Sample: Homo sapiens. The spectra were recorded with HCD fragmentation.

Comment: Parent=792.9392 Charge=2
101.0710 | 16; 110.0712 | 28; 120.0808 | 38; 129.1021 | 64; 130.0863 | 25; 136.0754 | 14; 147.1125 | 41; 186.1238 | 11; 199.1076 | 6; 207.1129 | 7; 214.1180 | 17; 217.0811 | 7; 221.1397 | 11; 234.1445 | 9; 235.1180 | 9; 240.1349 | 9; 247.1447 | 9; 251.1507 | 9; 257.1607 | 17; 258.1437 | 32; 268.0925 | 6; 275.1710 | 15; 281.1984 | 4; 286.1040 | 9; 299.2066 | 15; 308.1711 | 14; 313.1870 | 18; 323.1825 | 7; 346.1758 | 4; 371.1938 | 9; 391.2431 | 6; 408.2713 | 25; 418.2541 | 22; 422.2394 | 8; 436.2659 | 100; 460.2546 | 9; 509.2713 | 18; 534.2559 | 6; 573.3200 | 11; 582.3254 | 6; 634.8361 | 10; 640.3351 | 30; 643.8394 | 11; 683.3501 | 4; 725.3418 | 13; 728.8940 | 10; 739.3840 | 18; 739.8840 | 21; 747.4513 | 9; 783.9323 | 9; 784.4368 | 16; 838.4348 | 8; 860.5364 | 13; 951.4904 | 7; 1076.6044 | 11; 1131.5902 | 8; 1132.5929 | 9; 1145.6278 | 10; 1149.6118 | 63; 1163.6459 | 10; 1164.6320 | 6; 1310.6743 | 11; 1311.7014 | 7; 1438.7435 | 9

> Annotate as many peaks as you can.
147.1125 → y(1)
275.1710 → y(2)
422.2394 → y(3)
509.2713 → y(4)
725.3418 → y(6)
838.4348 → y(7)
1149.6118 → y(10)
643.8394 → y(11)++
728.8940 → y(13)++
186.1238 → b(2)
299.2066 → b(3)
436.2659 → b(4)
747.4513 → b(7)
860.5364 → b(8)
1076.6044 → b(10)
1163.6459 → b(11)
582.3254 → b(11)++
129.1021 → y(1)-H2O
130.0863 → y(1)-NH3
257.1607 → y(2)-H2O
258.1437 → y(2)-NH3
1131.5902 → y(10)-H2O
1132.5929 → y(10)-NH3
634.8361 → y(11)-H2O++
281.1984 → b(3)-H2O
418.2541 → b(4)-H2O
1145.6278 → b(11)-H2O
573.3200 → b(11)-H2O++
408.2713 → a(4)
783.9323 → parent-H2O++
784.4368 → parent-NH3++
199.1076 → int. PT
217.0811 → int. SE
235.1180 → int. HP
251.1507 → int. IH
308.1711 → int. GIH
101.0710 → immonium Q
110.0712 → immonium H
120.0808 → immonium F

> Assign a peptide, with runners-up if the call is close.
KGIHPTIISESFQK
Confidence: very strong, 99%
Other candidates: none

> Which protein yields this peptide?
T-complex protein 1 subunit delta (CCT4, P50991), residues 126 to 139.

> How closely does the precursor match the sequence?
Error -2.1 ppm vs. calculated m/z 792.9408.